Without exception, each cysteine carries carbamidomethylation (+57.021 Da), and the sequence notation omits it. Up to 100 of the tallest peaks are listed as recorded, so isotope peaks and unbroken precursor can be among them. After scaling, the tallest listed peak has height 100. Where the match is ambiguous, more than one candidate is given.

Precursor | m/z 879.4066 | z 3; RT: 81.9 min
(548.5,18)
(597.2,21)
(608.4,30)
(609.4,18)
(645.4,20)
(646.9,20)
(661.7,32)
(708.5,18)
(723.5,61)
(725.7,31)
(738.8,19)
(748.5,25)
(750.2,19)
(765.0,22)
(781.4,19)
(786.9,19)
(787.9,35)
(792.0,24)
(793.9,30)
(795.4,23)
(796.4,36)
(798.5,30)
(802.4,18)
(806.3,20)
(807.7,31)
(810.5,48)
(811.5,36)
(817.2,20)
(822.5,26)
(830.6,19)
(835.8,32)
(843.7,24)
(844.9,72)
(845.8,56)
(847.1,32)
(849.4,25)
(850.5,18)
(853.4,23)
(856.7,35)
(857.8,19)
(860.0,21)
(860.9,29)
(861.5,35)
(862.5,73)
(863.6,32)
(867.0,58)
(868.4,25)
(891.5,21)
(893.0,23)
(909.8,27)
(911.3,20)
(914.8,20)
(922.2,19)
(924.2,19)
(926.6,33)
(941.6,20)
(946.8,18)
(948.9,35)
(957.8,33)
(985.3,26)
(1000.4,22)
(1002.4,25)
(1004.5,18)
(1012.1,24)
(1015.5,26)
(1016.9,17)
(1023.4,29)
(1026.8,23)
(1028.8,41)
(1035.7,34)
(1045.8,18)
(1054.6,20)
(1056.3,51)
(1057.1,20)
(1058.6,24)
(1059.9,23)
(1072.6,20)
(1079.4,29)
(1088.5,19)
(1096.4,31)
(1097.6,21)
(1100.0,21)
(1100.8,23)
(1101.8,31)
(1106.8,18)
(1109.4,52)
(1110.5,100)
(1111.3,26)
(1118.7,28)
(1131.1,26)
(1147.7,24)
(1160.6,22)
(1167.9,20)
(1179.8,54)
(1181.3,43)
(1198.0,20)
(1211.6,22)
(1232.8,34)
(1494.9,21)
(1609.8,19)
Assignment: ACSTPPGPQTVLIFDELSDCLCR (0.90)
PTMs: only the fixed ones
Molecular formula: C111H178N30O38S3
Calculated monoisotopic mass: 2635.2080 Da
Precursor error: -3.8 ppm
Intensity explained: 12%
Bonds covered: 7 of 22
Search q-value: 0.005
Source protein: Mitochondrial intermediate peptidase (Mipep, A6H611)
Protein positions: 93-115
Precursor neutral mass: 2635.198 Da
Order taken from the database: A1-T4, G7-V11, F14-L17, C20-R23
Marked peaks:
608.4,y4
723.5,y5 +D
810.5,y6 +S
1012.1,y17++
1109.4,y19++ +PP
1096.4,b11
661.7,b13++ +LI
957.8,b18++
1097.6,b11 iso1

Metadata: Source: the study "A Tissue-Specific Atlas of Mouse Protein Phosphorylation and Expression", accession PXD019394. The sample material stems from Mus musculus. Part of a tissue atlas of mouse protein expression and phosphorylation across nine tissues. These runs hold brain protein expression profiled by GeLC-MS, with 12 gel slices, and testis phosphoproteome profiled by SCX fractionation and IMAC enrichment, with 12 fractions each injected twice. The sample: run type: fraction series; material: brain; extract: whole proteome, in-gel tryptic digest; fraction: 6. Peptides were generated by digestion with trypsin. Fragmentation was carried out by CID, with LTQ Orbitrap as the instrument. The fragment scans are low resolution (about ±0.5 m/z).